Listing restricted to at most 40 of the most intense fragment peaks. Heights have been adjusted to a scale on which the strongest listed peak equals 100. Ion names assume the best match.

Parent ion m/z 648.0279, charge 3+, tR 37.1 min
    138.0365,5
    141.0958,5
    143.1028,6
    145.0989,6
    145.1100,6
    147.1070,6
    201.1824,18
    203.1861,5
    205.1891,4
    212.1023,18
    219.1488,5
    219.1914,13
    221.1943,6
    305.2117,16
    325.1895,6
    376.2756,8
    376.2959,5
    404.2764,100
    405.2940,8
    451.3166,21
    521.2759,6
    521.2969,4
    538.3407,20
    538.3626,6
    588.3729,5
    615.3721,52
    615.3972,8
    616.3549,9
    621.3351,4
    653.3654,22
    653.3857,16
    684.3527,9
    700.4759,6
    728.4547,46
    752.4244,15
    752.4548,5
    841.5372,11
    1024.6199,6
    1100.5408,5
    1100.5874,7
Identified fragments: 451.3166 y(1) +K[+304.2054] | 538.3407 y(2) +S | 653.3857 y(3) +D | 752.4548 y(4) +V | 1100.5874 y(8) | 404.2764 b(1) +[+304.2054]-V | 615.3721 b(3) +PN | 728.4547 b(4) +L | 841.5372 b(5) +I | 1024.6199 b(8)-H2O | 212.1023 PN internal | 305.2117 tag ion
Candidates, best first:
* [+304.2054]-VPNLIGGSFVDSK[+304.2054] with an M+1 precursor - fairly confident
Formula: C74[13C]14H145N21[15N]2O25 | Explained intensity: 60% | Bond coverage: 8 of 12 | Neutral mass: 1941.062 Da (M+1 peak) | Residues whose order the peaks leave open: P2-N3, G6-F9

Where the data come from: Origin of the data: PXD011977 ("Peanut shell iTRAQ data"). Species of origin: Arachis hypogaea. Sample details: run type: fraction series; material: shell; extract: high-pH reversed-phase peptide fraction; itraq channels: mixed treatment conditions. The sample was digested using trypsin. The mass spectrometer used for acquisition was TripleTOF 5600.